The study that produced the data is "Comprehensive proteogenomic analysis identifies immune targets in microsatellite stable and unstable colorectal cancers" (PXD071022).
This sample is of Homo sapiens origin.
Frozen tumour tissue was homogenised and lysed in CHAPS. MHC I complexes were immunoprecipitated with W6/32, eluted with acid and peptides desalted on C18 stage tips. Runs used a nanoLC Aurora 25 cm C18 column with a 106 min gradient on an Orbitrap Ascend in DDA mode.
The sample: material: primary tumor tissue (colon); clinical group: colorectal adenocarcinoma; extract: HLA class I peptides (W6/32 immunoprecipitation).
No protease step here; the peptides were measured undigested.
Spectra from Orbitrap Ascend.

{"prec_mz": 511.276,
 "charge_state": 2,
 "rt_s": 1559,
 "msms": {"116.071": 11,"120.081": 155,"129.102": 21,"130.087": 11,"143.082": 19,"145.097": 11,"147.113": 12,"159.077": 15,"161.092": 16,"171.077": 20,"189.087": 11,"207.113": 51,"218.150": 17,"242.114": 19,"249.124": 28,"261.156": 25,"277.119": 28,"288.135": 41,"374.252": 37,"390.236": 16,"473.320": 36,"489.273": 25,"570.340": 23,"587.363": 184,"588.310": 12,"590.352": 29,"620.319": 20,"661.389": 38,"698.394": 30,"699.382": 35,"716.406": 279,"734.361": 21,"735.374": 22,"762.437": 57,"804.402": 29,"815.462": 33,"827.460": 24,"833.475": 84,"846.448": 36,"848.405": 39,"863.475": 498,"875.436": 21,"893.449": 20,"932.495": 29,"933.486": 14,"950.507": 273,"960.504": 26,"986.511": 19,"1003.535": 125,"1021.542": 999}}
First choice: ASFENVRAK, probability 0.99
Modified residues: none; Theoretical neutral mass: 1020.5352 Da; Intensity explained: 78%
Ions assigned:
| m/z | ion |
|---|---|
| 120.081 | Imm-F |
| 129.102 | y1-H2O |
| 130.087 | y1-NH3 |
| 147.113 | y1 |
| 159.077 | b2 |
| 218.150 | y2 |
| 249.124 | FE-CO internal |
| 277.119 | FE internal |
| 288.135 | b3-H2O |
| 374.252 | y3 |
| 473.320 | y4 |
| 570.340 | y5-NH3 |
| 587.363 | y5 |
| 698.394 | y6-H2O |
| 699.382 | y6-NH3 |
| 716.406 | y6 |
| 804.402 | b7 |
| 846.448 | y7-NH3 |
| 863.475 | y7 |
| 875.436 | b8 |
| 932.495 | y8-H2O |
| 933.486 | y8-NH3 |
| 950.507 | y8 |
| 1021.542 | prec |
Apparently also in the isolation window: STATATVSVGK, charge 2, m/z 511.28; its peaks: b2 189.087, y4 390.236, y6 590.352, y7 661.389, y8 762.437, y9 833.475